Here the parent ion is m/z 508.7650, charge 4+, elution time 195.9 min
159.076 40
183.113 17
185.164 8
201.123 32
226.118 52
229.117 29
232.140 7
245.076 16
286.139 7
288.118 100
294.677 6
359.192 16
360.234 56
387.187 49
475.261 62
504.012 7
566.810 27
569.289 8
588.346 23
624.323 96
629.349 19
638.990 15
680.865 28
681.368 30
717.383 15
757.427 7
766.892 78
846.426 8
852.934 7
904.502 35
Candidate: TGEVLGDLDEVFKYYRK
Confidence: very high
Share of listed intensity explained: 65% | Bond coverage: 9 of 16 | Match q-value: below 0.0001
What each peak is: y5 (757.427); y6 (904.502); y8++ (566.810); y9++ (624.323); y10++ (680.865); y12++ (766.892); b2 (159.076); b3 (288.118); b4 (387.187); a4 (359.192); EV-CO internal (201.123); EV internal (229.117); DE internal (245.076); GEV internal (286.139); y10++ 13C (681.368)

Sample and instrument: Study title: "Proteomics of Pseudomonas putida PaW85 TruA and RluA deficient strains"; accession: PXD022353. The sample material stems from Pseudomonas putida KT2440. Sample conditions: strain: PaW85 (KT2440 isogenic); material: whole cells; genotype: wild type; medium: M9 glucose + casamino acids; time: mid-log phase. The peptides result from digestion with trypsin. Data acquired on LTQ Orbitrap XL.